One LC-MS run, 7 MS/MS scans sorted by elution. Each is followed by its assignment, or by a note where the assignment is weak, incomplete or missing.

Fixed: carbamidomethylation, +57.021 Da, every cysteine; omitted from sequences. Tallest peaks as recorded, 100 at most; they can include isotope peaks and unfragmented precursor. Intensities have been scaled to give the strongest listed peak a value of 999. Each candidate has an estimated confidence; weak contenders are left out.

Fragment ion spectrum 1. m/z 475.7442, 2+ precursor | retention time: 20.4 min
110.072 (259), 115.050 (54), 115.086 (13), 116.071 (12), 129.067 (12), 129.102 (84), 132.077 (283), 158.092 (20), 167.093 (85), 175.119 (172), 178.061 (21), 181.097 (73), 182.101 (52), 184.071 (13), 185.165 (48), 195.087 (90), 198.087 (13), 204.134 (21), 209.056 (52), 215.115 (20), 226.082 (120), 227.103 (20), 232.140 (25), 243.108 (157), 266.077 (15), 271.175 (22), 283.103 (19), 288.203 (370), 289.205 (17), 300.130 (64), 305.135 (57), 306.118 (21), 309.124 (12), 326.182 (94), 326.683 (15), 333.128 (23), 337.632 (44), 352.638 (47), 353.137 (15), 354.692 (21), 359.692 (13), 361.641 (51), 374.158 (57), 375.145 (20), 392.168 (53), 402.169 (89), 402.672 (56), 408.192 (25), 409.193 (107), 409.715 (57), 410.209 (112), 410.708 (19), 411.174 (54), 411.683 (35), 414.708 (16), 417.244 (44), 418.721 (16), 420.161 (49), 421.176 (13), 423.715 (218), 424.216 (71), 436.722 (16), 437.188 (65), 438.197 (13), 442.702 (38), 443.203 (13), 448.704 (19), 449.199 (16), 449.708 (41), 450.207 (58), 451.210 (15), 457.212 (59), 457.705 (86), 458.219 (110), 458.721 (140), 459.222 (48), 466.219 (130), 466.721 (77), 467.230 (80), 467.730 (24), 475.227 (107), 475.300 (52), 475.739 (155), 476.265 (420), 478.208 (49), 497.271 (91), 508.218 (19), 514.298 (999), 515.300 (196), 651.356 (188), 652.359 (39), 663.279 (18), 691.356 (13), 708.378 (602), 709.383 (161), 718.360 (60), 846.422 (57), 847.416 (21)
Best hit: NQGHPE(me)VR
Estimated probability: 65%
Fragment ions:
| m/z | ion |
|---|---|
| 110.072 | immonium H |
| 158.092 | y1-NH3 |
| 167.093 | internal-GH-CO |
| 175.119 | y1 |
| 195.087 | internal-GH |
| 215.115 | a2 |
| 226.082 | b2-NH3 |
| 243.108 | b2 |
| 283.103 | b3-NH3 |
| 300.130 | b3 |
| 326.182 | y5(2+) |
| 326.683 | y5(2+)+i |
| 354.692 | y6(2+) |
| 409.193 | a4 |
| 409.715 | y7-H2O(2+) |
| 410.209 | y7-NH3(2+) |
| 410.708 | y7-NH3(2+)+i |
| 417.244 | y3 |
| 418.721 | y7(2+) |
| 420.161 | b4-NH3 |
| 437.188 | b4 |
| 467.230 | precursor-NH3(2+) |
| 467.730 | precursor-NH3(2+)+i |
| 475.739 | precursor(2+) |
| 497.271 | y4-NH3 |
| 514.298 | y4 |
| 515.300 | y4+i |
| 651.356 | y5 |
| 652.359 | y5+i |
| 691.356 | y6-NH3 |
| 708.378 | y6 |
| 709.383 | y6+i |

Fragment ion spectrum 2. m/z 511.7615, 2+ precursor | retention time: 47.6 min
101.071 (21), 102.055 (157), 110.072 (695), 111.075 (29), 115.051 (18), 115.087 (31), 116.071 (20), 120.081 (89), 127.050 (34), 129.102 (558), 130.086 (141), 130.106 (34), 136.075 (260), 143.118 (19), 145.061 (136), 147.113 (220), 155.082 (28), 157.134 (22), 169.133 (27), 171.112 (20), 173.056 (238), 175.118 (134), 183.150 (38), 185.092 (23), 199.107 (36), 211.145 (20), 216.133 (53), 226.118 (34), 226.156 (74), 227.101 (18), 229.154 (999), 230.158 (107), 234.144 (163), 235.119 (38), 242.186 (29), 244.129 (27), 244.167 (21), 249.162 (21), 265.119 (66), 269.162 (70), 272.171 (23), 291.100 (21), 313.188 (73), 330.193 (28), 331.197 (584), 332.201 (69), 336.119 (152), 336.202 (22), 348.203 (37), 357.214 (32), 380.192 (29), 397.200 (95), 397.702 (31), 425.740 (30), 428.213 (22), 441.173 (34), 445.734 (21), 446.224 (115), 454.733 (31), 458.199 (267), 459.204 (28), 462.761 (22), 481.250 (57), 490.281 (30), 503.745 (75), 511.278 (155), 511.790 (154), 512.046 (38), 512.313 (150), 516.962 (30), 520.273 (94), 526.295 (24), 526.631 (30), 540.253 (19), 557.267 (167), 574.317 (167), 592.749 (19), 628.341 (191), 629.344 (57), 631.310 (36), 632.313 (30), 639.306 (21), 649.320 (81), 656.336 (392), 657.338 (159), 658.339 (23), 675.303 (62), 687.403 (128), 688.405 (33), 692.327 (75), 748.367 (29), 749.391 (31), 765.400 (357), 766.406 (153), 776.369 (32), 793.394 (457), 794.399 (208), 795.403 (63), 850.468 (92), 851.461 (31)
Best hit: (carb)-EYLKDPSK
Estimated probability: 90%
Calculated mass: 1021.5080 Da
Precursor mass error: +0.4 ppm
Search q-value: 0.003
Order not fixed by the main ion series: none
Fragment ions:
| m/z | ion |
|---|---|
| 102.055 | immonium E |
| 129.102 | y1-H2O |
| 130.086 | y1-NH3 |
| 130.106 | y1-H2O+i |
| 136.075 | immonium Y |
| 145.061 | a1 |
| 147.113 | y1 |
| 173.056 | b1 |
| 216.133 | y2-H2O |
| 234.144 | y2 |
| 313.188 | y3-H2O |
| 331.197 | y3 |
| 332.201 | y3+i |
| 336.119 | b2 |
| 357.214 | internal-LKD |
| 425.740 | y7(2+) |
| 428.213 | y4-H2O |
| 446.224 | y4 |
| 520.273 | internal-YLKD |
| 574.317 | y5 |
| 675.303 | b5-NH3 |
| 687.403 | y6 |
| 688.405 | y6+i |
| 692.327 | b5 |
| 850.468 | y7 |

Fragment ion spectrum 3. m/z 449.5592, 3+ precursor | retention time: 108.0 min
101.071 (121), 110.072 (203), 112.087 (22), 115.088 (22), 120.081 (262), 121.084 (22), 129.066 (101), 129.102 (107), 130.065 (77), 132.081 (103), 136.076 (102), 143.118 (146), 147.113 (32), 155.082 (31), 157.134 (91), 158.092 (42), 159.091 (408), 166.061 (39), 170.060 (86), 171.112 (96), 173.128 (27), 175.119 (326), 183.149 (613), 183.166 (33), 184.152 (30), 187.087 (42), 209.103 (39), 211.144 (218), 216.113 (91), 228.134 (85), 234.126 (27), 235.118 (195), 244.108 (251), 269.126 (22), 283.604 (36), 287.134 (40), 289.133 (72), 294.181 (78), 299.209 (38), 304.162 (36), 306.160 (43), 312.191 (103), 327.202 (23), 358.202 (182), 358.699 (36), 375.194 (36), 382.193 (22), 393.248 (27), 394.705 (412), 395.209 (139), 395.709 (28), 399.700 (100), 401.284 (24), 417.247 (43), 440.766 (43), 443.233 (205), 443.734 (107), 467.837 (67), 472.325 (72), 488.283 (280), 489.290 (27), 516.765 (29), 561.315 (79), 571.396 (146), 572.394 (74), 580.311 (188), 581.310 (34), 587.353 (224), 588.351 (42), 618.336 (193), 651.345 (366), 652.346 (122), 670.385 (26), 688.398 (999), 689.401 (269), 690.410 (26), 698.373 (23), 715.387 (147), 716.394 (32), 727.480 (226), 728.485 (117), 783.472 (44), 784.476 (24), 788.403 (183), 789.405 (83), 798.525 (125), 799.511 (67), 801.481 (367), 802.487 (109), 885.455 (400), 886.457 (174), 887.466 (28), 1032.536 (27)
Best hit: not identified

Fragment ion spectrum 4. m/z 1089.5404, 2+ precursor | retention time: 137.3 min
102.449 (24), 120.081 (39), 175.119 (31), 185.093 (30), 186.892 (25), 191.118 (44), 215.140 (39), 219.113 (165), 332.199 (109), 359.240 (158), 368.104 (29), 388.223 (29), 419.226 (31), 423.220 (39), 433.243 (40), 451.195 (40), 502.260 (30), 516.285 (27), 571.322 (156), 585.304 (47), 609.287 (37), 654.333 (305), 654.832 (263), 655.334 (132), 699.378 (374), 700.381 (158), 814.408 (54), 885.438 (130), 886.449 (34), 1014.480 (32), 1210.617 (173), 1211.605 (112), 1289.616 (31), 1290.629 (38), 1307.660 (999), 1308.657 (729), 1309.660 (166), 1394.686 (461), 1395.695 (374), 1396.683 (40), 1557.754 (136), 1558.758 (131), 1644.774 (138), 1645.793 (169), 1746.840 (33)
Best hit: AFLTTSYPPAIEADGAPDALR picked at isotope +2
Estimated probability: 90%
Calculated mass: 2175.0848 Da
Order not fixed by the main ion series: A1-F2, T5-I11, G15-A16, P17-D18, A19-L20
Fragment ions:
| m/z | ion |
|---|---|
| 120.081 | immonium F |
| 175.119 | y1 |
| 191.118 | a2 |
| 219.113 | b2 |
| 332.199 | b3 |
| 359.240 | y3 |
| 433.243 | b4 |
| 516.285 | b5-H2O |
| 571.322 | y5 |
| 699.378 | y7 |
| 700.381 | y7+i |
| 814.408 | y8 |
| 885.438 | y9 |
| 886.449 | y9+i |
| 1014.480 | y10 |

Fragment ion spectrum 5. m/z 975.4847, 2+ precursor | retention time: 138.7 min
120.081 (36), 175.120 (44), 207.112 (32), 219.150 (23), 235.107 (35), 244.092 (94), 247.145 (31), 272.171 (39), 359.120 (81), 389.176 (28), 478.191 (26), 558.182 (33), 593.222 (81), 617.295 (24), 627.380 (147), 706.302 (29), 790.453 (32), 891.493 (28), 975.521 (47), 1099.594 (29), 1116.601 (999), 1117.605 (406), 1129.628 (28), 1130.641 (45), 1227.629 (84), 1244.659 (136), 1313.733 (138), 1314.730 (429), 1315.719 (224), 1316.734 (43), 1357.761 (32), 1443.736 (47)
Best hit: no confident match

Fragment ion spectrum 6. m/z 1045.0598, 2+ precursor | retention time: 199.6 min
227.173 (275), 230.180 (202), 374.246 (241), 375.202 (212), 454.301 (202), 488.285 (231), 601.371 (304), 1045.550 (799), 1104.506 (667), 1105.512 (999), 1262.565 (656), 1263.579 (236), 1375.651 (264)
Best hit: IIFLNLISAPE(me)GIQCVCK
Estimated probability: 35%
Fragment ions:
| m/z | ion |
|---|---|
| 227.173 | b2 |
| 374.246 | b3 |
| 454.301 | internal-LNLI |
| 601.371 | b5 |
| 1104.506 | y9 |
| 1262.565 | y11 |
| 1263.579 | y11+i |
| 1375.651 | y12 |

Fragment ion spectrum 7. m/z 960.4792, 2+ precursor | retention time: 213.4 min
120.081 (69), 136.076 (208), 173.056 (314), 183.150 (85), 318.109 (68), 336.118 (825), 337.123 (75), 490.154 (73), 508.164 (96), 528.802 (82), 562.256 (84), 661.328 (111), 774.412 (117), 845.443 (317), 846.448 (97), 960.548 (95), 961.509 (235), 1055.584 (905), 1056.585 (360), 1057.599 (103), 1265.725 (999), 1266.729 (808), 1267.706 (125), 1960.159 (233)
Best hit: (carb)-EYGDFPLPIALVENSGR
Estimated probability: 90%
Calculated mass: 1918.9425 Da
Precursor mass error: +0.7 ppm
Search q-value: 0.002
Order not fixed by the main ion series: G3-D4, P6-L7, P8-I9, E13-R17
Fragment ions:
| m/z | ion |
|---|---|
| 120.081 | immonium F |
| 136.076 | immonium Y |
| 173.056 | b1 |
| 318.109 | b2-H2O |
| 336.118 | b2 |
| 337.123 | b2+i |
| 490.154 | b4-H2O |
| 508.164 | b4 |
| 562.256 | y5 |
| 661.328 | y6 |
| 774.412 | y7 |
| 845.443 | y8 |
| 846.448 | y8+i |
| 1055.584 | y10 |
| 1056.585 | y10+i |
| 1265.725 | y12 |
| 1266.729 | y12+i |

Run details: The protein sample was treated with trypsin for digestion. MS used: Q Exactive.